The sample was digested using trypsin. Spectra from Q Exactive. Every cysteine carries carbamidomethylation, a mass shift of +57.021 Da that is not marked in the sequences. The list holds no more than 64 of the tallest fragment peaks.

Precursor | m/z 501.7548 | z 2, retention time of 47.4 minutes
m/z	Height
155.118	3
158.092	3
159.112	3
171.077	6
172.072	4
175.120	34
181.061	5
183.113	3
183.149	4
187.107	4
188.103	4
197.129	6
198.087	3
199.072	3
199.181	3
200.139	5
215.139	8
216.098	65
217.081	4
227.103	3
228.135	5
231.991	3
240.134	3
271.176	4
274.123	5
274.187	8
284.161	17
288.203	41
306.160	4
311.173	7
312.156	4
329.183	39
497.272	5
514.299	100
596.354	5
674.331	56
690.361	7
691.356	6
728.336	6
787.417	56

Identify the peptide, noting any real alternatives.
#1 TNLCPEIR (prob. 0.99)

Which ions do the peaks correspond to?
175.120 → y1
288.203 → y2
514.299 → y4
674.331 → y5
787.417 → y6
216.098 → b2
329.183 → b3
158.092 → y1-NH3
271.176 → y2-NH3
497.272 → y4-NH3
198.087 → b2-H2O
199.072 → b2-NH3
311.173 → b3-H2O
312.156 → b3-NH3
188.103 → a2
200.139 → internal NL-CO
227.103 → internal PE
228.135 → internal NL
274.123 → internal LC

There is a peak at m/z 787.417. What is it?
m/z 787.417 = y6; the last 6 residues (LCPEIR), charge 1+.